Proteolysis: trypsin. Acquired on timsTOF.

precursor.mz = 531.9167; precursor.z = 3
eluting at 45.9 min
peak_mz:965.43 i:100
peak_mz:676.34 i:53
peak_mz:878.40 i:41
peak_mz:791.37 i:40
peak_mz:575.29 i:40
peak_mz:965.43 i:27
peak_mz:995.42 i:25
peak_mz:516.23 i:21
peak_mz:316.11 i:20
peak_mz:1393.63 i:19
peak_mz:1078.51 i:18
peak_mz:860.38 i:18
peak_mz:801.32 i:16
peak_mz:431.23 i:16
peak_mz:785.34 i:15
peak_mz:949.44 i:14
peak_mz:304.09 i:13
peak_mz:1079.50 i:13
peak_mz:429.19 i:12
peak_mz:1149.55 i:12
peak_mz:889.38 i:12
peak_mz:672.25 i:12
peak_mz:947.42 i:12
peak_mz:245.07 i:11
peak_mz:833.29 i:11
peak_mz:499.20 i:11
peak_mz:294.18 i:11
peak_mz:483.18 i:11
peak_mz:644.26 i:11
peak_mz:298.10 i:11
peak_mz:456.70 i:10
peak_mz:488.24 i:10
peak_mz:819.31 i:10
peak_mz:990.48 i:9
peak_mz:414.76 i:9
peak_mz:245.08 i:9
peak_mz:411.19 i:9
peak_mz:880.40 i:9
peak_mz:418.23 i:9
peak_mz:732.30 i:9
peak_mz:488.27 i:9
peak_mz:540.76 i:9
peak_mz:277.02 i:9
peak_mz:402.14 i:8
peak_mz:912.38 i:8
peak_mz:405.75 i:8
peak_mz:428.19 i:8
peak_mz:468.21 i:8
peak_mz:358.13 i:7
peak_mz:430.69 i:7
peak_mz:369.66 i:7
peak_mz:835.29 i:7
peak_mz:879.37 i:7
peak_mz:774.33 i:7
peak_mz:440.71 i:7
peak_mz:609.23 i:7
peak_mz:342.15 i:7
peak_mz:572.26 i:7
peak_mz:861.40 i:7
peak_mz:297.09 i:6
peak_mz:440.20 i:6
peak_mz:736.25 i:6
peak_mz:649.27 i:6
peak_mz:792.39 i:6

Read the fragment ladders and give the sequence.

With m/z 531.9167 and charge 3+, the precursor has a neutral mass of 1592.728 Da.

From the C-terminus, the y series, with water plus one proton (19.018) as its origin:
y2 294.18: +275.16 = a gap that may be F + K (this step gives no order)
y3 431.23: +137.05 = H
y4 488.27: +57.04 = G
y5 575.29: +87.02 = S
y6 676.34: +101.05 = T
y7 791.37: +115.03 = D
y8 878.40: +87.03 = S
y9 965.43: +87.03 = S
y10 1078.51: +113.08 = L/I
y11 1149.55: +71.04 = A
y13 1393.63: +244.08 = a gap that may be D + E, or M(+15.99) + P (this step gives no order)
Beyond the last y ion, up to the whole peptide (MH+): 200.11 = a gap that may be L/I + S, or T + V (this step gives no order)

What the steps support is [200.11 Da][244.08 Da]ALSSDTSGH[275.16 Da]; they leave the rest open. Each L may be isoleucine.

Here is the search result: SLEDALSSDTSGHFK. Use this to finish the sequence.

200.11 = SL (calculated 200.116)
244.08 = ED (calculated 244.070)
275.16 = FK (calculated 275.163)
Calculated mass 1592.732 Da; observed 1592.728 Da.

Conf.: near certain
What each peak is: 294.18 y2; 298.10 int. EDA-H2O; 316.11 int. EDA; 430.69 y8-H2O²⁺; 431.23 y3; 488.24 a5; 488.27 y4; 516.23 b5; 575.29 y5; 676.34 y6; 774.33 y7-NH3; 791.37 y7; 860.38 y8-H2O; 878.40 y8; 947.42 y9-H2O; 965.43 y9; 1078.51 y10; 1149.55 y11; 1393.63 y13